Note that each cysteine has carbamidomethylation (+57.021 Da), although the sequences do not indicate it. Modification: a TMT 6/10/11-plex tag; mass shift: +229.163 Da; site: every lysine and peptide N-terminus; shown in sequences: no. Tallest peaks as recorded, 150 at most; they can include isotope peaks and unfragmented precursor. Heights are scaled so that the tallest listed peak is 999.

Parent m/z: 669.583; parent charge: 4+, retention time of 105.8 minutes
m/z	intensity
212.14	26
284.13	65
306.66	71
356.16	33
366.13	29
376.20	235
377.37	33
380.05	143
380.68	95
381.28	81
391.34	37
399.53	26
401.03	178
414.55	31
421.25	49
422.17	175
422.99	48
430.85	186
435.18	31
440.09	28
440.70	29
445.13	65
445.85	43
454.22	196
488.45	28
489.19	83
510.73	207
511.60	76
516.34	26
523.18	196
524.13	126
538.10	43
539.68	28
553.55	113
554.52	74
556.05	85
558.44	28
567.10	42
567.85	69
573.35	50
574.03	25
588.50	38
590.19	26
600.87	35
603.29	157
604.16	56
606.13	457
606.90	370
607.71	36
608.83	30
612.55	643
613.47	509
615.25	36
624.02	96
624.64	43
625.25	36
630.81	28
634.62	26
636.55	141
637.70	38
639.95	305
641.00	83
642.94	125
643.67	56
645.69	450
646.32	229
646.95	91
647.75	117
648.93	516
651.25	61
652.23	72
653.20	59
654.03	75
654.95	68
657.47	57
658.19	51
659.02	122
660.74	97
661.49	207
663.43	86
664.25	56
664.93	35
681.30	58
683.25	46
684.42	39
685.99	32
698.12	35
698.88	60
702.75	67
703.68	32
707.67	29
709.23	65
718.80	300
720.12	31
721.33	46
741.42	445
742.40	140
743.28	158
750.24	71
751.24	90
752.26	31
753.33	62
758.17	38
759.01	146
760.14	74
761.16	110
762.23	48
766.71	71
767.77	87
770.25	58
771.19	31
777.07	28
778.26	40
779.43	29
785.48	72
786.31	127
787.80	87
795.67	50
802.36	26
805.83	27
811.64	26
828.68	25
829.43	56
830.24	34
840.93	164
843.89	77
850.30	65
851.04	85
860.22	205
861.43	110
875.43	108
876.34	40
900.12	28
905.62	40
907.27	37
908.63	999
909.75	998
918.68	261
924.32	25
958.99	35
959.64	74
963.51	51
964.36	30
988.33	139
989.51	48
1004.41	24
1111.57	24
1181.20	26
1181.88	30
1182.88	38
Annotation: 376.20 is y1+ | 523.18 is y2+ | 741.42 is y4+ | 489.19 is y6++ | 908.63 is y13++ | 606.13 is y13+++ | 639.95 is y14+++ | 401.03 is b2+ | 918.68 is b14++ | 645.69 is b15+++ | 840.93 is b13-H2O++ | 612.55 is b14+++ or b4+ | 860.22 is y12++ or b6+ | 377.37 is y1+ 13C | 742.40 is y4+ 13C
Candidate: GNPNFTPGEHCEEHVAFFK (high)
Formula: C115[13C]8H177N29[15N]2O34S
Theoretical neutral mass: 2674.3004 Da
Share of listed intensity explained: 30%
Bonds covered: 8 of 18
Neutral mass: 2674.303 Da
Residues the ladder does not order: G1-N2, P3-F5, P7-E13, A16-F17

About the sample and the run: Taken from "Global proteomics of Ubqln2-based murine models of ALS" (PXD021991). The study covers Homo sapiens and Mus musculus. Experimental condition: material: hippocampus; tmt channels: Ubqln2 knockout and wild type littermates mixed; method: TMT10-plex SPS-MS3, Orbitrap Fusion; fraction: 5. Proteins were proteolysed with trypsin. Tandem mass spectra were obtained by CID. MS2 resolution: low (0.5 m/z tolerance).